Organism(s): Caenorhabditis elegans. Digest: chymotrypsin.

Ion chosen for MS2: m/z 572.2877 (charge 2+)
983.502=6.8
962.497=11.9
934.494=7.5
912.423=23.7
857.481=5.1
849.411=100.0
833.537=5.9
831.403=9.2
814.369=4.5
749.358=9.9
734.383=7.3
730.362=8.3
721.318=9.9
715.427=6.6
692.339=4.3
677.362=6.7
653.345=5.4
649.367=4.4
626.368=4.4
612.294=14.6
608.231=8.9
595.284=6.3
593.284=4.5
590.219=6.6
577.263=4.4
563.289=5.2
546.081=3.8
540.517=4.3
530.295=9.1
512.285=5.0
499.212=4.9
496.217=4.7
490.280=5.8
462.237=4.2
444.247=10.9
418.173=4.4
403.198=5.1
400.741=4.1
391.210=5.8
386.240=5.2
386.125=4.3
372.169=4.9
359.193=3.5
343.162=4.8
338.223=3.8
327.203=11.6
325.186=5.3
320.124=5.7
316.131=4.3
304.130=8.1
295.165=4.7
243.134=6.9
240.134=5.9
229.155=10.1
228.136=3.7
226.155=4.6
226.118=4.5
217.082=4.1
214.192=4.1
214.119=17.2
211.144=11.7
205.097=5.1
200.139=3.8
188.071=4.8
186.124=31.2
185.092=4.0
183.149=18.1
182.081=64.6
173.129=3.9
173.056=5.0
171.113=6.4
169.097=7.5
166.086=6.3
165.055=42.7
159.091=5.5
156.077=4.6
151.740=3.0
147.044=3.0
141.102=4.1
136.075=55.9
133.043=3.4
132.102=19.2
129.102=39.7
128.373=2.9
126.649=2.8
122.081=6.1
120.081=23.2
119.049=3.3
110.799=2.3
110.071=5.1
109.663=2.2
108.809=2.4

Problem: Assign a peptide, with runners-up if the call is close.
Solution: {"KIGSGSFGDIY": "very strong"}

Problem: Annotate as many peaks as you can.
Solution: y1+ at 182.081; y2+ at 295.165; b4+ at 386.240; b6+ at 530.295; b7+ at 677.362; b8+ at 734.383; b9+ at 849.411; b10+ at 962.497; b6-H2O+ at 512.285; b9-H2O+ at 831.403; a2+ at 214.192; a7+ at 649.367; a10+ at 934.494; int FGD at 320.124; F immonium at 120.081; Y immonium at 136.075

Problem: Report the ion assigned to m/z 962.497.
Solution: The peak at m/z 962.497 is b10+: the first 10 residues (KIGSGSFGDI), charge 1+.

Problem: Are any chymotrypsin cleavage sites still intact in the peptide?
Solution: Missed cleavage count: 1; located after F7.

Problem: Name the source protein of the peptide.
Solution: Casein kinase I isoform alpha (kin-19, P42168), residues 21 to 31 (not unique: other genes encoding it, 1).

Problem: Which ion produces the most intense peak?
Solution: m/z: 849.411 | Ion: b9+ | Description: the first 9 residues (KIGSGSFGD), charge 1+